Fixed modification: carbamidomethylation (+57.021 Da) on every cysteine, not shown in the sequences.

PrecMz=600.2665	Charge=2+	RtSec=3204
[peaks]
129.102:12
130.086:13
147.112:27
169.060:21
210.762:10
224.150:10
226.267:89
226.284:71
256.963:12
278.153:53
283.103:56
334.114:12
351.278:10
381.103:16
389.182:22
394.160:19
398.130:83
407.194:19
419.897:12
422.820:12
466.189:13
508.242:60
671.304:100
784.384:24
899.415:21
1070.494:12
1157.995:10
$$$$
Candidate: EGNDLYTEMK (almost certain, 99%)
Theoretical neutral mass: 1198.5176 Da
Intensity explained: 65%
Cleavages seen: 7 of 9
Measured neutral mass: 1198.518 Da
Residues the ladder does not order: E1-N3
Interpreted peaks: 147.112 (y1), 278.153 (y2), 407.194 (y3), 508.242 (y4), 671.304 (y5), 784.384 (y6), 899.415 (y7), 129.102 (y1-H2O), 130.086 (y1-NH3), 389.182 (y3-H2O), 169.060 (b2-H2O), 283.103 (b3-H2O), 398.130 (b4-H2O), 394.160 (int YTE)

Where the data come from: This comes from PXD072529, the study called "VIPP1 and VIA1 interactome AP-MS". The study covers Synechocystis sp. PCC 6803 and Chlamydomonas reinhardtii. The sample: extract: co-immunoprecipitation eluate, in-gel trypsin digest. Protease for the digest: trypsin. Fragmented using HCD.